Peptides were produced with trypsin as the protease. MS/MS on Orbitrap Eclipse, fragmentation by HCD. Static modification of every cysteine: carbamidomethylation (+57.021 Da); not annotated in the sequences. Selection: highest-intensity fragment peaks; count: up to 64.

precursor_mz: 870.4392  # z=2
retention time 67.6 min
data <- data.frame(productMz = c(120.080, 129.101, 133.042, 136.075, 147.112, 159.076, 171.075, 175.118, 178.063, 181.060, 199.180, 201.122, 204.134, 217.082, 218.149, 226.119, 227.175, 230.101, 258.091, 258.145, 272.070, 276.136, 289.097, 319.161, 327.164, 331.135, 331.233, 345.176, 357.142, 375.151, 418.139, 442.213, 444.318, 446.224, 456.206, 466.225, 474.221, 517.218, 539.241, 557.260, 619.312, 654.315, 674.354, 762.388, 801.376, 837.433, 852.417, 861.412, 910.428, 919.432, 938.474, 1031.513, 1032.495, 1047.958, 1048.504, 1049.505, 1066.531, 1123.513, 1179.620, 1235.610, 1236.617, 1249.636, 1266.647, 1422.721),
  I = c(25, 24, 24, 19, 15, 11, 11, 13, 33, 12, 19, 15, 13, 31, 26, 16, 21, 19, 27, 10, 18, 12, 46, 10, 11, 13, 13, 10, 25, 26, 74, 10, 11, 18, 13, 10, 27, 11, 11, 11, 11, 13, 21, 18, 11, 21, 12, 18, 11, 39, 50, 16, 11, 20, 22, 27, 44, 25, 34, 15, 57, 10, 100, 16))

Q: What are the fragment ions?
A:
y1 +K	147.11
y2 +A	218.15
y3 +L	331.23
y4 +L	444.32
y7 +YDD	837.43
y8 +T	938.47
y9 +Q	1066.53
y10 +L	1179.62
y11 +S	1266.65
y13 +GV	1422.72
y14 2+ +T	762.39
b2 +TD	217.08
b4 +TG	375.15
b5 +V	474.22
y1-H2O	129.10
y2-NH3	201.12
y9-NH3	1049.51
y11-NH3	1249.64
y12-H2O 2+	674.35
b4-H2O	357.14
b5-H2O	456.21
b10-H2O	1048.50
a5	446.22
internal TG	159.08
internal LL-CO	199.18
internal LL	227.18
internal TGV	258.15
internal TGVS	345.18
imm(Y)	136.08

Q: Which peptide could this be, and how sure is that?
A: TDTGVSLQTYDDLLAK (confident, 99%)

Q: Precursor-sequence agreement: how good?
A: The theoretical value, m/z 870.4385, yields a relative error of +0.8 ppm.

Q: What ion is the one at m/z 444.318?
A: Ion: y4. m/z: 444.318. Corresponds to the last 4 residues (LLAK), charge 1+.

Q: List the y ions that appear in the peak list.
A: y1, y2, y3, y4, y7, y8, y9, y10, y11, y13 and y14.

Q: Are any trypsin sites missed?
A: No missed sites.